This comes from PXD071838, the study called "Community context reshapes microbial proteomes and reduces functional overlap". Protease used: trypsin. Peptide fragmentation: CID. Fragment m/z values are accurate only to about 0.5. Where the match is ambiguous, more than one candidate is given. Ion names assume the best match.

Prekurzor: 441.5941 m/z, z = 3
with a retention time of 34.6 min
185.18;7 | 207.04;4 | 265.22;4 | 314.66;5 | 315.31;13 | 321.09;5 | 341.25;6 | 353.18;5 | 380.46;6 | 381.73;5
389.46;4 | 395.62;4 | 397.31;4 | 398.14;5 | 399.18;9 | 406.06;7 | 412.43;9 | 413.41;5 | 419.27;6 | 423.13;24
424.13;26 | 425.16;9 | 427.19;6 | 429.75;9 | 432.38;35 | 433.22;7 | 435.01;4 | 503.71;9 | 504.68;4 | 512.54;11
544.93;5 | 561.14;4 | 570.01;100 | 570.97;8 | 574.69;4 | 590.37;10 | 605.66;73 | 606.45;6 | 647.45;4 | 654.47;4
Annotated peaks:
y3 315.31
y4 412.43
y6 654.47
y9^2+ 512.54
y10^2+ 570.01
y11^2+ 605.66
b2 185.18
Peptide: IADQKIELPPAK
Probability correct: 0.95
Chemical formula: C60H103N15O18 | Error: -0.1 ppm | Explained intensity: 46% | Bond coverage: 6 of 11 | Protein: Multiple sugar transport system ATP-binding protein (SAMN02745229_02820, A0A1M5ZY59) | Residues: 258-269 | Species: Butyrivibrio fibrisolvens | Order taken from the database: Q4-I6, E7-L8, P10-K12